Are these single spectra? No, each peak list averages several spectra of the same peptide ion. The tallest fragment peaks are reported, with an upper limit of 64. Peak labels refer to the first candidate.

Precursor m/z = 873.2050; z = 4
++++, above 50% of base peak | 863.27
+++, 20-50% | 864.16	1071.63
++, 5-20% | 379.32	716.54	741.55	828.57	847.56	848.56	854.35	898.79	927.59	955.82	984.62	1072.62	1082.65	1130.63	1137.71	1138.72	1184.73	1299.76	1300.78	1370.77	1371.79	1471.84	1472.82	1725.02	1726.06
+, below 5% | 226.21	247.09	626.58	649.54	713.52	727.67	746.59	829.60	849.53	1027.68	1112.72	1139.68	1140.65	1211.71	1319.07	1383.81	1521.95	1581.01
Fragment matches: 713.52 (a7); 716.54 (y7); 741.55 (b7); 847.56 (y8); 848.56 (y8 13C); 863.27 (y17^2); 898.79 (y18^2); 955.82 (y19^2); 984.62 (y9); 1071.63 (y10); 1072.62 (y10 13C); 1082.65 (y31^3); 1184.73 (y11); 1299.76 (y12); 1300.78 (y12 13C); 1319.07 (y25^2); 1370.77 (y13); 1371.79 (y13 13C); 1471.84 (y14); 1472.82 (y14 13C); 1581.01 (b14); 1725.02 (y17); 1726.06 (y17 13C)
ID: MNPLVSVLHLYDVVNAPGVTADISHMNTGAVVR [high, 90%]
Chemical formula: C153H249N43O46S2
Share of listed intensity explained: 70%
Bond coverage: 14 of 32
Residues the ladder does not order: M1-N2, P3-V7, H9-V14, P17-V19, N27-R33

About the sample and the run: The specimen is from Zea mays. Fragmentation | HCD. MS2 resolution: low (0.5 m/z tolerance).